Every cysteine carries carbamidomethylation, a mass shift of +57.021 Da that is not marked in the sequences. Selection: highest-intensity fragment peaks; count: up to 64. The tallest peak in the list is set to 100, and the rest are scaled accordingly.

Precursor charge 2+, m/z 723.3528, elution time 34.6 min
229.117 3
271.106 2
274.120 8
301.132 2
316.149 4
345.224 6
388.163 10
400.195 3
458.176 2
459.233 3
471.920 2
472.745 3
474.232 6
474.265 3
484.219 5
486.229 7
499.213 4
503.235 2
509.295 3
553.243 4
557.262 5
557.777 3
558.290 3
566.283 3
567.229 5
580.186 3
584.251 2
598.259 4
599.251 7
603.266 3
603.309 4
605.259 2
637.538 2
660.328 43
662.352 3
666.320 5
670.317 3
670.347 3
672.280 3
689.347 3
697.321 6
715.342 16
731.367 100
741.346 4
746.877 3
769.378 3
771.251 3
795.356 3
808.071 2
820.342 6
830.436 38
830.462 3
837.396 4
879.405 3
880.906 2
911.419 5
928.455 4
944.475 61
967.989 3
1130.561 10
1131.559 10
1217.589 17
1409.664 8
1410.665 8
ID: DISWNVAGEEAVR
Confidence in the match: firm
Also possible: none in contention
Elemental formula: C62H96N18O22
Monoisotopic mass: 1444.6947 Da
Bond coverage: 9 of 12
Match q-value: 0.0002
From protein: Small ribosomal subunit protein bS1 (rpsA, P0AG69)
Residues: 395-407
Specificity: one end was not made by the enzyme
Residues the ladder does not order: D1-I2, A11-R13
Annotation:
229.117	b2
274.120	int. SW
316.149	b3
345.224	y3
388.163	int. SWN
400.195	int. WNV
472.745	y9^2
474.265	y4
484.219	b4-18
557.262	y10-17^2
598.259	b5-18
599.251	b5-17
603.309	y5
660.328	y6
697.321	b6-18
715.342	b6
731.367	y7
830.436	y8
944.475	y9
1130.561	y10
1131.559	y10 iso1
1217.589	y11

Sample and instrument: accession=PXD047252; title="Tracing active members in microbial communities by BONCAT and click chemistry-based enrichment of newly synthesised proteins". Species listed for the study: Saccharomyces cerevisiae and Escherichia coli str. K-12 substr. W3110. Recorded for this sample: extract: newly synthesised protein eluate (amino acid-blocked streptavidin beads). Enzymatic digestion was performed using trypsin. Measurements were performed with Bruker Daltonics timsTOF series as the instrument.